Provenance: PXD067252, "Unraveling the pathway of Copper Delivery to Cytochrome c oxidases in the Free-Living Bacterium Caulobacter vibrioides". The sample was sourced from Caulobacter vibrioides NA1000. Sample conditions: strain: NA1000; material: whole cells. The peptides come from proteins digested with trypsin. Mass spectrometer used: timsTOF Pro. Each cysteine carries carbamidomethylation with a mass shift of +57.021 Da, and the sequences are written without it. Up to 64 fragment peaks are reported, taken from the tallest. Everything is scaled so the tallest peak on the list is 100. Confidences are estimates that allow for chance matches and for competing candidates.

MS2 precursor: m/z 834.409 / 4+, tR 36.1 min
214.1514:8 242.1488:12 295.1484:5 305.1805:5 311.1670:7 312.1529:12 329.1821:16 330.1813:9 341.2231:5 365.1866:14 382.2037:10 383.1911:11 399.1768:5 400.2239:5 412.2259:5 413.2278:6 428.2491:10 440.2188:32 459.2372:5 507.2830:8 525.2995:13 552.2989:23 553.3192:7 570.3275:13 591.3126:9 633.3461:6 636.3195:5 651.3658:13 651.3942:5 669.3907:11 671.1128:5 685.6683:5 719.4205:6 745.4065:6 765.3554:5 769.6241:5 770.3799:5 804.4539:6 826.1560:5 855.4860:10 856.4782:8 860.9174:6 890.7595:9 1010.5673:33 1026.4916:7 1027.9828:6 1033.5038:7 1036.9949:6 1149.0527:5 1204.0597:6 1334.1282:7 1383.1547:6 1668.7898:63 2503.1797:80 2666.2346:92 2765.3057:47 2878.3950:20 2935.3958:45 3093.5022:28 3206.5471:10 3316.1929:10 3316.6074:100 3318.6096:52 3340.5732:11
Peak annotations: 305.1805 y3 | 719.4205 y7 | 856.4782 y8 | 1010.5673 y10 | 636.3195 y12^2 | 2503.1797 y23 | 2666.2346 y24 | 2765.3057 y25 | 1383.1547 y25^2 | 2878.3950 y26 | 2935.3958 y27 | 3093.5022 y29 | 3206.5471 y30 | 242.1488 b2 | 329.1821 b3 | 400.2239 b4 | 570.3275 b6 | 669.3907 b7 | 1027.9828 y19-NH3^2 | 311.1670 b3-H2O | 312.1529 b3-NH3 | 382.2037 b4-H2O | 383.1911 b4-NH3 | 440.2188 b5-NH3 | 651.3942 b7-H2O | 1668.7898 b16-H2O | 214.1514 a2
Matches:
  QLSAGIVYPNGYQSHAFTETCPGHSTLLTGK: 90%
Modified residues: only the fixed ones
Calculated mass: 3333.6088 Da
Intensity explained: 59%
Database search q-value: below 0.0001
Protein's organism: Caulobacter vibrioides
Precursor neutral mass: 3333.607 Da
Order not shown by the fragments: P9-E19, T20-C21, P22-G23, S25-L28, T29-K31